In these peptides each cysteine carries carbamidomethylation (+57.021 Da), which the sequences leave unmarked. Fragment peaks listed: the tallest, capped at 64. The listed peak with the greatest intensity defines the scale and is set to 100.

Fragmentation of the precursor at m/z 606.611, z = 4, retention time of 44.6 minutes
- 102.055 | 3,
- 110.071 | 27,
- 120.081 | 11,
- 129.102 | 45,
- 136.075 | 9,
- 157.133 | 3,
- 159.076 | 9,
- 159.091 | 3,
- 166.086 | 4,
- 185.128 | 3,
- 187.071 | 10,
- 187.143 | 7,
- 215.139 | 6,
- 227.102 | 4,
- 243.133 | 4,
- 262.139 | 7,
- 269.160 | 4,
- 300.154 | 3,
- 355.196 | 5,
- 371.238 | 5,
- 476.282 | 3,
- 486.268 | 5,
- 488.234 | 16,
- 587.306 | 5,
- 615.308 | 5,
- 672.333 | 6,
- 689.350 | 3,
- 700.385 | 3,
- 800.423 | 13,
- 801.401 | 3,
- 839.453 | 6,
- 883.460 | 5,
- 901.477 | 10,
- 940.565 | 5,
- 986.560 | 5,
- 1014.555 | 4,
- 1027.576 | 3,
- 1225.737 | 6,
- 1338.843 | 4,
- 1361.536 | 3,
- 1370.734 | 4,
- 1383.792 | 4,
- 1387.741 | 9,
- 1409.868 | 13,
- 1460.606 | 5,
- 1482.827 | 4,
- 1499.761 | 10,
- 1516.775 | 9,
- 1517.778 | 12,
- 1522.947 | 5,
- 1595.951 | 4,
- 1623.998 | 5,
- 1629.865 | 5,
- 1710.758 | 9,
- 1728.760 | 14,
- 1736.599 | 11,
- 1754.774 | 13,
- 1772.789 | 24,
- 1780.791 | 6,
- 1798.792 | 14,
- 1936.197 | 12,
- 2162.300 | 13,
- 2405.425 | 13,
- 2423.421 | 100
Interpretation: TLRDEGKTIAIGKVLKLVPEKD (confidence 0.99)
PTMs: none | Molecular formula: C108H191N29O33 | Theoretical neutral mass: 2422.4159 Da | Share of listed intensity explained: 46% | Observed mass: 2422.415 Da | Order not fixed by the main ion series: T1-L2, G12-K13, V14-L15, P19-E20, K21-D22
Labelled peaks:
- 102.055 | 3 (immonium E),
- 110.071 | 27 (?),
- 120.081 | 11 (?),
- 129.102 | 45 (?),
- 136.075 | 9 (?),
- 157.133 | 3 (?),
- 159.076 | 9 (?),
- 159.091 | 3 (?),
- 166.086 | 4 (?),
- 185.128 | 3 (?),
- 187.071 | 10 (?),
- 187.143 | 7 (a2),
- 215.139 | 6 (b2),
- 227.102 | 4 (?),
- 243.133 | 4 (?),
- 262.139 | 7 (y2),
- 269.160 | 4 (?),
- 300.154 | 3 (?),
- 355.196 | 5 (internal PEK),
- 371.238 | 5 (b3),
- 476.282 | 3 (?),
- 486.268 | 5 (b4),
- 488.234 | 16 (y4),
- 587.306 | 5 (y5),
- 615.308 | 5 (b5),
- 672.333 | 6 (b6),
- 689.350 | 3 (?),
- 700.385 | 3 (y6),
- 800.423 | 13 (b7),
- 801.401 | 3 (?),
- 839.453 | 6 (?),
- 883.460 | 5 (b8-H2O),
- 901.477 | 10 (b8),
- 940.565 | 5 (?),
- 986.560 | 5 (a9),
- 1014.555 | 4 (b9),
- 1027.576 | 3 (?),
- 1225.737 | 6 (y11),
- 1338.843 | 4 (y12),
- 1361.536 | 3 (?),
- 1370.734 | 4 (?),
- 1383.792 | 4 (b13),
- 1387.741 | 9 (?),
- 1409.868 | 13 (y13),
- 1460.606 | 5 (?),
- 1482.827 | 4 (?),
- 1499.761 | 10 (?),
- 1516.775 | 9 (?),
- 1517.778 | 12 (?),
- 1522.947 | 5 (y14),
- 1595.951 | 4 (b15),
- 1623.998 | 5 (y15),
- 1629.865 | 5 (?),
- 1710.758 | 9 (?),
- 1728.760 | 14 (?),
- 1736.599 | 11 (?),
- 1754.774 | 13 (?),
- 1772.789 | 24 (?),
- 1780.791 | 6 (?),
- 1798.792 | 14 (?),
- 1936.197 | 12 (b18),
- 2162.300 | 13 (b20),
- 2405.425 | 13 (?),
- 2423.421 | 100 (precursor)

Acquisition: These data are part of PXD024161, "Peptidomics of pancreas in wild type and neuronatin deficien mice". The specimen is from Mus musculus. Pancreas biopsies (~20 mg) homogenised in 6 M guanidine HCl, acetonitrile precipitation, HLB solid phase extraction, reduction and alkylation; nano LC on Ultimate 3000 with Q Exactive Plus Orbitrap, identification with Peaks against mouse SwissProt. Conditions of this sample: material: pancreas; extract: peptides, guanidine HCl extraction and solid phase extraction, reduced and alkylated. The peptides went into the measurement without being digested by a protease.